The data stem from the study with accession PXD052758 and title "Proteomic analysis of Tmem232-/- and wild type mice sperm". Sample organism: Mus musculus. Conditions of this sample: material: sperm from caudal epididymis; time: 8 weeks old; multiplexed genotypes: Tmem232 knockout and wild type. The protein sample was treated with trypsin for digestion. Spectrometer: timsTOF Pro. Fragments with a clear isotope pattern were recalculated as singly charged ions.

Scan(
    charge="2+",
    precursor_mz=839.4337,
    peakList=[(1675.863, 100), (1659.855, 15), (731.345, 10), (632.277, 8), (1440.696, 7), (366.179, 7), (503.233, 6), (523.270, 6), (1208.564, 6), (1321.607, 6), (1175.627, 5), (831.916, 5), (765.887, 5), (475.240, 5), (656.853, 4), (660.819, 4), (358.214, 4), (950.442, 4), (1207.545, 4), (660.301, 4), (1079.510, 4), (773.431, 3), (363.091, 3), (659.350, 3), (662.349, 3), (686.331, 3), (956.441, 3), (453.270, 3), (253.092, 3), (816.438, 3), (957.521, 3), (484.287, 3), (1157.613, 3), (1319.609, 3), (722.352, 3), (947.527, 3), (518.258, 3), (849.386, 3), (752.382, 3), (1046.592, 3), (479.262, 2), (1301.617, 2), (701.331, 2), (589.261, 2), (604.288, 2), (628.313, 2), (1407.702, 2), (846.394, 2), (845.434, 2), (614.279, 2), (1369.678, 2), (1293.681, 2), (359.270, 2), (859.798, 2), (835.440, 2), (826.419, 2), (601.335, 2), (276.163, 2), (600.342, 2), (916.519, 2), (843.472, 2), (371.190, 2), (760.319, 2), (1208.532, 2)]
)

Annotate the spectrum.
359.270 [y3 +LVK], 947.527 [y8], 1046.592 [y9 +V], 1175.627 [y10 +E], 656.853 [y11++ +H], 253.092 [b2 +DH], 366.179 [b3 +L], 503.233 [b4 +H], 632.277 [b5 +E], 731.345 [b6 +V], 957.521 [b8 +LL], 479.262 [b8++], 1319.609 [b11 +C[+57.0215]SD], 660.301 [b11++], 816.438 [y7-H2O], 1157.613 [y10-H2O], 614.279 [b5-H2O], 826.419 [b7-H2O], 1301.617 [b11-H2O], 475.240 [a4], 604.288 [a5]

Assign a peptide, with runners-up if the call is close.
1. DHLHEVLLC[+57.0215]SDLVK (99%)